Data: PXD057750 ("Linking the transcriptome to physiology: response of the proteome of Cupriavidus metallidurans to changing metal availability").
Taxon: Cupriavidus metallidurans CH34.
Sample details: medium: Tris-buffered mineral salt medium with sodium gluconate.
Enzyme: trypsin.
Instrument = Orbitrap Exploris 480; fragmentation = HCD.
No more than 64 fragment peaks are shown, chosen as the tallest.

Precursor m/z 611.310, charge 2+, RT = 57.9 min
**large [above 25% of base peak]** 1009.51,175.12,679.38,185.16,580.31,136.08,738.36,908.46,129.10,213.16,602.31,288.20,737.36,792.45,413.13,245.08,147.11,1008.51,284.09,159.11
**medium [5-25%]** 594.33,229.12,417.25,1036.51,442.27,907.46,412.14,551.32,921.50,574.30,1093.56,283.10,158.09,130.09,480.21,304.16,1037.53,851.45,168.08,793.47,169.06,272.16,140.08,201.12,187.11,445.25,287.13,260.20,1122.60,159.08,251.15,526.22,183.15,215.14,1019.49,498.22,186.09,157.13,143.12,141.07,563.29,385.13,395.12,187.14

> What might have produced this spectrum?
QGDEIVYIER, secure

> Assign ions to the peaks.
m/z 175.12: y1
m/z 304.16: y2
m/z 417.25: y3
m/z 580.31: y4
m/z 679.38: y5
m/z 792.45: y6
m/z 921.50: y7
m/z 1093.56: y9
m/z 186.09: b2
m/z 287.13: y2-NH3
m/z 168.08: b2-H2O
m/z 169.06: b2-NH3
m/z 283.10: b3-H2O
m/z 284.09: b3-NH3
m/z 412.14: b4-H2O
m/z 413.13: b4-NH3
m/z 526.22: b5-NH3
m/z 158.09: a2
m/z 602.31: precursor-H2O++
m/z 245.08: DE internal
m/z 136.08: immonium Y
Further peaks fit a co-eluting peptide: VLTGLYEQAAR/2 at m/z 610.83, with b2 213.16, y4 445.25, y6 737.36, y8 907.46, y9 1008.51